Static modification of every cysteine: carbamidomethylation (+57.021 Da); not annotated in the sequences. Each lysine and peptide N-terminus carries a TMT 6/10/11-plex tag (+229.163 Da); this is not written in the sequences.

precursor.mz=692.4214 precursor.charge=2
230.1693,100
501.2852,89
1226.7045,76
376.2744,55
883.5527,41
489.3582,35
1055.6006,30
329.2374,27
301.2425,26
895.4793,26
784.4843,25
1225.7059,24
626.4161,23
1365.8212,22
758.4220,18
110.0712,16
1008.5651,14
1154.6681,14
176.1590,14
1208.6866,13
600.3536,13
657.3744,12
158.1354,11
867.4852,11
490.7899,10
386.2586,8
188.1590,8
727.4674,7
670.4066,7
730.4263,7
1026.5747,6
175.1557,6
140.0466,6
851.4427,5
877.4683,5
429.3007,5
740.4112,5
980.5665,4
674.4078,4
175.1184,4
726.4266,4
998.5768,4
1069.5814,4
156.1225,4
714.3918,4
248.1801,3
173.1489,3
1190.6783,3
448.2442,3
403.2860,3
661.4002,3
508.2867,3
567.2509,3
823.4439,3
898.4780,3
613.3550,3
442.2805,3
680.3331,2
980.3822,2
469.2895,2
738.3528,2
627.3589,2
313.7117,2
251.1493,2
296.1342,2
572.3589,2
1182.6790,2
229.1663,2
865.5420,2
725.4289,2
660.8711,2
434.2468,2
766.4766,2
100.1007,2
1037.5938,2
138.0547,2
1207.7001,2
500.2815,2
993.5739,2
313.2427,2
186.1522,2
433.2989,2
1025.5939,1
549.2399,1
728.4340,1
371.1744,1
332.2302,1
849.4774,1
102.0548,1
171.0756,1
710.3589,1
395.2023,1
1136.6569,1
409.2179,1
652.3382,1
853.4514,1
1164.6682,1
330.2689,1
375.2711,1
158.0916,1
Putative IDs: {"VGDVGTHLK": "99%"}
Molecular formula: C56[13C]8H108N14[15N]2O17
Calculated mass: 1382.8287 Da
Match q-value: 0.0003
Species: Nematostella vectensis
Measured neutral mass: 1382.828 Da
Order not fixed by the main ion series: none
Annotation: intact tag 230.17, b3 501.29, y1 376.27, y6 883.55, y2 489.36, y8 1055.60, b1 329.24, a1 301.24, b7 895.48, y5 784.48, y3 626.42, b6 758.42, immonium H 110.07, b8 1008.57, b4 600.35, b5 657.37, a7 867.49, y7-H2O(2+) 490.79, b2 386.26, y4 727.47, a6 730.43, b7-H2O 877.47, b6-H2O 740.41, y7-H2O 980.57, y7 998.58, b7(2+) 448.24, y6(2+) 442.28, internal HL 251.15, internal GTH 296.13, a4 572.36, y6-H2O 865.54, y5-H2O 766.48, y8-H2O 1037.59, internal VGTH 395.20, internal GTHL 409.22

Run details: Biological source: Nematostella vectensis. The peptides result from digestion with trypsin. MS/MS acquired on Q Exactive.